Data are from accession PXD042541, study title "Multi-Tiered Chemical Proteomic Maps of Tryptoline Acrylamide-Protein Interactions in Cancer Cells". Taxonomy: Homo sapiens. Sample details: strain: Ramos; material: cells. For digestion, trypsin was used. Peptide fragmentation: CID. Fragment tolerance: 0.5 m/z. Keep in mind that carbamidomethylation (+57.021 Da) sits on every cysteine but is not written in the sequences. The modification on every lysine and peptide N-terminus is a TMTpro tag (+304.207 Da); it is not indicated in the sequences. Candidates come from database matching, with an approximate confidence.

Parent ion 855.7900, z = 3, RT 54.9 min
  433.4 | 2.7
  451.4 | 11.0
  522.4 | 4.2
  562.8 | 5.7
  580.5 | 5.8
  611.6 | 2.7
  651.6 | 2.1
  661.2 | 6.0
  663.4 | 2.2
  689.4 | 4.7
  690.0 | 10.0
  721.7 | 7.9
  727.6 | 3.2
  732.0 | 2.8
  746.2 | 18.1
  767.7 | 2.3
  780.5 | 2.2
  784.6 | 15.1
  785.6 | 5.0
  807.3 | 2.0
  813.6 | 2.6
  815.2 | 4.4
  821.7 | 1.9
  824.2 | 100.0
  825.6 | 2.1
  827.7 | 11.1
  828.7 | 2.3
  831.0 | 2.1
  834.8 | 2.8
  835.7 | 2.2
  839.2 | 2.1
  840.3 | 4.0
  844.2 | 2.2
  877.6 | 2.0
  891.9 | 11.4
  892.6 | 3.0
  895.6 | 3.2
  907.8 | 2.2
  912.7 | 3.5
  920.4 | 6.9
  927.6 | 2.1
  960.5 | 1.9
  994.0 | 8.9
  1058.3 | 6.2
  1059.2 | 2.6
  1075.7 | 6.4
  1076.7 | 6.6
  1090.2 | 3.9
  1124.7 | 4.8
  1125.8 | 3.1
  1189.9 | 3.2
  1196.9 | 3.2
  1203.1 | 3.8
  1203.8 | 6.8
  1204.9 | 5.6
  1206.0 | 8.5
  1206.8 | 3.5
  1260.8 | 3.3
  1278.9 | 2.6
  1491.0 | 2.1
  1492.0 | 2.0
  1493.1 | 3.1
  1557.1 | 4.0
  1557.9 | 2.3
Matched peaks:
| m/z | ion |
|---|---|
| 451.4 | y1 +K |
| 580.5 | y2 +E |
| 727.6 | y3 +F |
| 784.6 | y4 +G |
| 912.7 | y5 +Q |
| 1075.7 | y6 +Y |
| 721.7 | y10(2+) |
| 821.7 | b5 |
| 1124.7 | b8 +SSE |
| 611.6 | b9(2+) +P |
| 661.2 | b10(2+) +V |
| 689.4 | b11(2+) +G |
| 1491.0 | b12 +I |
| 746.2 | b12(2+) |
| 827.7 | b13(2+) +Y |
| 891.9 | b14(2+) +Q |
| 1058.3 | b17(2+) +GFE |
| 895.6 | y5-NH3 |
| 785.6 | y4 13C |
| 1125.8 | b8 13C |
| 1492.0 | b12 13C |
Match: RSDSASSEPVGIYQGFEK (0.99)
Elemental formula: C100[13C]14H179N25[15N]4O37
Theoretical neutral mass: 2564.3368 Da
Error: +4.4 ppm
Backbone bonds with an ion: 11 of 17
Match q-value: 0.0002
Protein: Protein kinase C delta type (PRKCD, Q05655)
Location: 301-318
Precursor neutral mass: 2564.348 Da
Order taken from the database: R1-A5, S6-E8